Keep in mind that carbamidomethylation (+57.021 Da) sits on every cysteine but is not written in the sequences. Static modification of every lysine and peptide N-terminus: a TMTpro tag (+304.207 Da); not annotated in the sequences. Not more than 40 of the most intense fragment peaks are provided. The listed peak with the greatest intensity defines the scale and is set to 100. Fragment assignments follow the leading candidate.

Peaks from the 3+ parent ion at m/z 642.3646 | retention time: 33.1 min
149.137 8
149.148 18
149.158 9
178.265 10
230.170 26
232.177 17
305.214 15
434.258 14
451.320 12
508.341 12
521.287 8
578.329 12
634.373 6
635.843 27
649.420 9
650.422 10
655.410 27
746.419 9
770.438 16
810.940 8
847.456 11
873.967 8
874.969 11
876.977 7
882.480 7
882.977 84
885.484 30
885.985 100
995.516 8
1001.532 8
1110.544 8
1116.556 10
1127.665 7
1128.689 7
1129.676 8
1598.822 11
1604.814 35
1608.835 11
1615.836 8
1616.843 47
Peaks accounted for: 451.320 [y1 +K], 508.341 [y2 +G], 655.410 [y3 +F], 770.438 [y4 +D], 746.419 [y8 2+], 434.258 [b1 +E], 521.287 [b2 +S], 578.329 [b5 2+ +SKD], 635.843 [b6 2+ +D], 305.214 [cleaved tag]
Top candidate: ESSKDDFGK 0.99
Elemental formula: C66[13C]21H140N14[15N]6O27 | Calculated mass: 1924.0723 Da | Mass error: -0.2 ppm | Share of listed intensity explained: 22% | Bond coverage: 6 of 8 | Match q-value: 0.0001 | Species: Mus musculus | Measured neutral mass: 1924.072 Da | Order taken from the database: S3-D5

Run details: Source species: Mus musculus. Conditions of this sample: material: heart. Peptides were generated by digestion with trypsin. Mass spectrometer: Orbitrap Fusion Lumos. Fragmentation method: HCD.